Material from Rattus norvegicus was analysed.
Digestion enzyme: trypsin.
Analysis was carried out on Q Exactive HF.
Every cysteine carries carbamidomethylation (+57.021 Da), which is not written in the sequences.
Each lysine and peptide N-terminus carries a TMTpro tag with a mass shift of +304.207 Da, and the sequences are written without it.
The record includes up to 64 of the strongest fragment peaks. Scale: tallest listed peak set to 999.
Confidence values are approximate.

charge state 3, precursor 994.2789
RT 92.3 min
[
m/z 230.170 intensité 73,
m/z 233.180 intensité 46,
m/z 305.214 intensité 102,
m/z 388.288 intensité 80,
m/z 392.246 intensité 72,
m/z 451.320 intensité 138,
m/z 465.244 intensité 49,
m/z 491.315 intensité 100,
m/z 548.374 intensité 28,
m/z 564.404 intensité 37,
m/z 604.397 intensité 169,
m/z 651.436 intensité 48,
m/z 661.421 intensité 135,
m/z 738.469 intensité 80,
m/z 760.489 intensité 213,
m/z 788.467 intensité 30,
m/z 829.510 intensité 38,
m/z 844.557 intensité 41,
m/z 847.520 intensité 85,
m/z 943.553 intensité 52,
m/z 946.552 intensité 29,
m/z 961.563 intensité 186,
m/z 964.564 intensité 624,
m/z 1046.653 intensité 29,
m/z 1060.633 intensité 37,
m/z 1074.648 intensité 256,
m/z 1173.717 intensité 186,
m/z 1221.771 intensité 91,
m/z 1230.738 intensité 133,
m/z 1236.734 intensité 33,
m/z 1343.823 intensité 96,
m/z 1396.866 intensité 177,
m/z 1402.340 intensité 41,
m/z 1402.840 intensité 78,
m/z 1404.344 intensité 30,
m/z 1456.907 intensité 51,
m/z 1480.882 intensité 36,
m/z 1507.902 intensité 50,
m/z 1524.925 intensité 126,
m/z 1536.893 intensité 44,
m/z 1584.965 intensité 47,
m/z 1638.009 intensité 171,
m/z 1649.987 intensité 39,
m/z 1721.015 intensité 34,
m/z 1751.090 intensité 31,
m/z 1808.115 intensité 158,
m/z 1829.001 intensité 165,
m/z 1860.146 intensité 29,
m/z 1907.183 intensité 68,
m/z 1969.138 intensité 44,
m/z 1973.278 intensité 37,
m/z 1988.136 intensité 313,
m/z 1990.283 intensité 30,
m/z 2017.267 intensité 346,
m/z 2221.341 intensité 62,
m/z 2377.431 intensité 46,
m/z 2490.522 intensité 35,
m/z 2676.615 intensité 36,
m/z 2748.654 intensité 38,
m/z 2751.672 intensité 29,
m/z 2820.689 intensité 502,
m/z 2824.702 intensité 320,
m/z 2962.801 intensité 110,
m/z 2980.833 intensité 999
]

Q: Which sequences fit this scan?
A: {"SVLGVSNLVGILQKPESSLK": "near certain"}

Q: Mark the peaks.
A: 305.214 is intact tag, 392.246 is b1, 451.320 is y1, 491.315 is b2, 564.404 is y2, 604.397 is b3, 651.436 is y3, 661.421 is b4, 738.469 is y4, 760.489 is b5, 829.510 is b6-H2O, 847.520 is b6, 943.553 is b7-H2O, 946.552 is y6-H2O, 961.563 is b7, 964.564 is y6, 1046.653 is a8, 1074.648 is b8, 1173.717 is b9, 1230.738 is b10, 1343.823 is b11, 1396.866 is y7, 1456.907 is b12, 1507.902 is y8-NH3, 1524.925 is y8, 1584.965 is b13, 1638.009 is y9, 1751.090 is y10, 1808.115 is y11, 1907.183 is y12, 2017.267 is b14, 2221.341 is y15, 2377.431 is y17, 2490.522 is y18, 2980.833 is parent

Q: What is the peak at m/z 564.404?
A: mz=564.404; ion=y2; description=the last 2 residues (LK), charge 1+

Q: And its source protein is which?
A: E3 ubiquitin-protein ligase listerin (Ltn1, F1M9Q3), residues 542 to 561.

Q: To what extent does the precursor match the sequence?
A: Theoretical m/z = 994.2791, thus error = -0.2 ppm.